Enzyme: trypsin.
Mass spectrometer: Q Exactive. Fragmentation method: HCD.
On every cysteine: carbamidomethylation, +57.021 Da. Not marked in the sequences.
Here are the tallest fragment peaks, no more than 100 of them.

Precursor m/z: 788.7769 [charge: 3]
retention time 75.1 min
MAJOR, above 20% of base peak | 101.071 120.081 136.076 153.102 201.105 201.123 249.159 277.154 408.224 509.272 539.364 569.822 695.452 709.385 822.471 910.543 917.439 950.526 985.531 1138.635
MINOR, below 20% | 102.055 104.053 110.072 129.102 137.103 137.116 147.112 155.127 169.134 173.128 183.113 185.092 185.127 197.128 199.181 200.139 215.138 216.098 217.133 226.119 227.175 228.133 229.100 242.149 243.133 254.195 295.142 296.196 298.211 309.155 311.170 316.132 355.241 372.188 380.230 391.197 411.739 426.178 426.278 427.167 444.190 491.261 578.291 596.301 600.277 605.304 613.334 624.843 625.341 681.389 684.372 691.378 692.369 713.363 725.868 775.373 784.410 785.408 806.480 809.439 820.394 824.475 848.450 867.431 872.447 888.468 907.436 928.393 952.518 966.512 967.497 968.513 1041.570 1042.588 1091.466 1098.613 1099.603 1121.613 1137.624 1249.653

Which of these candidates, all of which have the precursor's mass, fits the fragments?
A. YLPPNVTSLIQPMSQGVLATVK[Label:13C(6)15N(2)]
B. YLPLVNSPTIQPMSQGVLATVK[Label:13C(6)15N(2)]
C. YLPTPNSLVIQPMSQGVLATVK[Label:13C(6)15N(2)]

The answer is A. Matching the b and y ions to the spectrum gives 16 for A, 13 for B and 13 for C.

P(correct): 0.99
Fragment assignments:
101.071: imm. Q
104.053: imm. M
136.076: imm. Y
137.116: y1-H2O
155.127: y1
249.159: a2
254.195: y2
277.154: b2
309.155: internal PPN
311.170: internal PNV
316.132: internal PMS
355.241: y3
372.188: internal SQGV
408.224: internal PPNV
426.278: y4
444.190: internal QPMS
509.272: internal PPNVT
539.364: y5
569.822: y11(2+)
596.301: internal PPNVTS
600.277: internal PMSQGV
624.843: y12-H2O(2+)
625.341: y12-NH3(2+)
681.389: y13-H2O(2+)
684.372: b6
695.452: y7
785.408: b7
806.480: y8-NH3
872.447: b8
910.543: y9
968.513: b9-NH3
985.531: b9
1041.570: y10
1098.613: b10
1121.613: y11-NH3
1138.635: y11
1249.653: y12-NH3